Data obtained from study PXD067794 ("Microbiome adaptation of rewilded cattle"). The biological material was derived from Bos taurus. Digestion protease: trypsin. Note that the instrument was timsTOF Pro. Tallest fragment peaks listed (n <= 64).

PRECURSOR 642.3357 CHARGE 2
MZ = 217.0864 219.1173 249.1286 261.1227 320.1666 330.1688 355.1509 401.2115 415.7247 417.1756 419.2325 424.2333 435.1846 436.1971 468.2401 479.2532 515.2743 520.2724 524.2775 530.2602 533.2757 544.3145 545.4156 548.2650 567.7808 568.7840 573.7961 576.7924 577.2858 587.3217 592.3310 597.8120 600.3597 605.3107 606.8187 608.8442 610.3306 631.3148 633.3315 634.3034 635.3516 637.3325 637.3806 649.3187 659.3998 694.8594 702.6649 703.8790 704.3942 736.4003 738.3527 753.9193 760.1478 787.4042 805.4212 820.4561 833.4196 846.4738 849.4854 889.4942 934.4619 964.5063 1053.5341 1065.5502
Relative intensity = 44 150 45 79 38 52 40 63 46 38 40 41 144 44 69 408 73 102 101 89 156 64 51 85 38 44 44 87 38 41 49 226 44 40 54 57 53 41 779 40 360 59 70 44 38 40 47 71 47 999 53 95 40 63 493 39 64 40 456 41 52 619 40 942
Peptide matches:
- AFTDLTRPYSL - firm
Mods: none; Molecular formula: C59H90N14O18; Theoretical neutral mass: 1282.6558 Da; Error: +0.9 ppm; Share of listed intensity explained: 75%; Cleavages seen: 8 of 10; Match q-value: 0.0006; Taxon: Bos taurus; Observed mass: 1282.657 Da; Residues whose order the peaks leave open: F2-T3, P8-Y9
Ions assigned: 479.2532 (y4), 635.3516 (y5), 736.4003 (y6), 849.4854 (y7), 964.5063 (y8), 606.8187 (y10++), 320.1666 (b3), 435.1846 (b4), 548.2650 (b5), 649.3187 (b6), 805.4212 (b7), 1065.5502 (b9), 533.2757 (b9++), 576.7924 (b10++), 524.2775 (y9-H2O++), 597.8120 (y10-H2O++), 417.1756 (b4-H2O), 530.2602 (b5-H2O), 631.3148 (b6-H2O), 787.4042 (b7-H2O), 567.7808 (b10-H2O++), 633.3315 (prec-H2O++), 261.1227 (PY internal), 330.1688 (TDL internal)